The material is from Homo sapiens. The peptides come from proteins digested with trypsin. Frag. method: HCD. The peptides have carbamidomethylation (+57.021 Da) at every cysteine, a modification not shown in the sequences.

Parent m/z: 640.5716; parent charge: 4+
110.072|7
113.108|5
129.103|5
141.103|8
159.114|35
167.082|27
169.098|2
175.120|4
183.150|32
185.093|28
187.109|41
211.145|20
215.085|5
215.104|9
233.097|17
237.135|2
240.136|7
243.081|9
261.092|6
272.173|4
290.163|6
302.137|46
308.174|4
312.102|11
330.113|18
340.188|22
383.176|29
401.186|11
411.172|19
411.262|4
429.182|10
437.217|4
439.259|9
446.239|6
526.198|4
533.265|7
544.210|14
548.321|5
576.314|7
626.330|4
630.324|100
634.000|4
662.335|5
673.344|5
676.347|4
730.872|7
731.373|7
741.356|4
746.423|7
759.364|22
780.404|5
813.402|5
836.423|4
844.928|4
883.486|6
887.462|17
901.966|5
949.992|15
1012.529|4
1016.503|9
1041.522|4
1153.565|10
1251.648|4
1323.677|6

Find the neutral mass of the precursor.
M = (m/z − 1.00728) × 4 = 2558.257 Da.

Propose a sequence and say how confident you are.
* EMSVDVPLEVHGLHEKEPSSSPR (0.99)

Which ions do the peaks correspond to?
175.120	y1
272.173	y2
446.239	y4
533.265	y5
630.324	y6
759.364	y7
887.462	y8
1016.503	y9
1153.565	y10
1323.677	y12
662.335	y12^2+
730.872	y13^2+
780.404	y14^2+
844.928	y15^2+
949.992	y17^2+
261.092	b2
676.347	b18^3+
741.356	y7-H2O
836.423	y15-NH3^2+
243.081	b2-H2O
330.113	b3-H2O
429.182	b4-H2O
544.210	b5-H2O
233.097	a2
159.114	internal-SV-CO
167.082	internal-PS-H2O
169.098	internal-SV-H2O
183.150	internal-PL-CO
185.093	internal-PS
187.109	internal-SV
211.145	internal-PL
215.104	internal-VD
237.135	internal-VH
302.137	internal-SVD
308.174	internal-HGL
340.188	internal-PLE
437.217	internal-GLHE
439.259	internal-VPLE
576.314	internal-PLEVH
110.072	Imm-H
731.373	y13^2+ M+1

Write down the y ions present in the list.
y1, y2, y4, y5, y6, y7, y8, y9, y10, y12, y13, y14, y15 and y17.

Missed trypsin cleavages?
1; cleavage was missed after K16.

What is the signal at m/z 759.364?
m/z 759.364: y7, the last 7 residues (EPSSSPR), charge 1+.

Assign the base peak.
At m/z 630.324: y6, corresponding to the last 6 residues (PSSSPR), charge 1+.